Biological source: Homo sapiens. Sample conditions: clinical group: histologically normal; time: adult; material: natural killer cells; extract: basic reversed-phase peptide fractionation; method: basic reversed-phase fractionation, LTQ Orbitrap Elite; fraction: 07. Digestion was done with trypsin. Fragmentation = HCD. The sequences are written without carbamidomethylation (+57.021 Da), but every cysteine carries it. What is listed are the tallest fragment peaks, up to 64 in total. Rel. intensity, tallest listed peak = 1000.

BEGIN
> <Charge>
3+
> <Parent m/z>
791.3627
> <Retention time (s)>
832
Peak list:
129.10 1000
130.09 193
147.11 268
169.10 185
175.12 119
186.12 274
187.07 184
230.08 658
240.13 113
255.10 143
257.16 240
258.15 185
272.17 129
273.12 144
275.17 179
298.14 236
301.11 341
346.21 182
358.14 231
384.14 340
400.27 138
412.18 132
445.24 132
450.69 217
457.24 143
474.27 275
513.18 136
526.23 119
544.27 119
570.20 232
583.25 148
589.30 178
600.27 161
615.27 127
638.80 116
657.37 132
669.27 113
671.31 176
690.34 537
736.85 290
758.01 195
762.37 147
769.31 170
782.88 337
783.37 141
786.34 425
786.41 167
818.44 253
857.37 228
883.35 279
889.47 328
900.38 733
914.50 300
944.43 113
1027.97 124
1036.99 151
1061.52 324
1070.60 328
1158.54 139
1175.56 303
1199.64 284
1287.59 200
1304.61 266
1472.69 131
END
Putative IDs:
- [+43.0058]-ADAGKEGNNPAENGDAKTDQAQK, confident
Formula: C93H150N32O41 | Matched intensity: 69% | Cleavages seen: 17 of 22 | From protein: Non-histone chromosomal protein HMG-17 (HMGN2, P05204) | Location: 60-82 | Protein's organism: Homo sapiens | Observed mass: 2371.066 Da | Residues the ladder does not order: A1-D2, K5-E6, G7-N8, P10-A11, G14-D15
Peak identities: y1 = 147.11, y2 = 275.17, y3 = 346.21, y4 = 474.27, y5 = 589.30, y6 = 690.34, y7 = 818.44, y8 = 889.47, y8++ = 445.24, y10 = 1061.52, y11 = 1175.56, y12 = 1304.61, y14 = 1472.69, y14++ = 736.85, b2 = 230.08, b3 = 301.11, b4 = 358.14, b6 = 615.27, b8 = 786.34, b9 = 900.38, b9++ = 450.69, y1-H2O = 129.10, y1-NH3 = 130.09, y2-H2O = 257.16, y2-NH3 = 258.15, y4-NH3 = 457.24, y11-NH3 = 1158.54, y12-NH3 = 1287.59, y20-NH3++ = 1027.97, b8-NH3 = 769.31, b9-NH3 = 883.35, b11-NH3++ = 526.23, a3 = 273.12, int. PA = 169.10, int. GK = 186.12, int. DA = 187.07, int. PAE = 298.14, int. NPAE = 412.18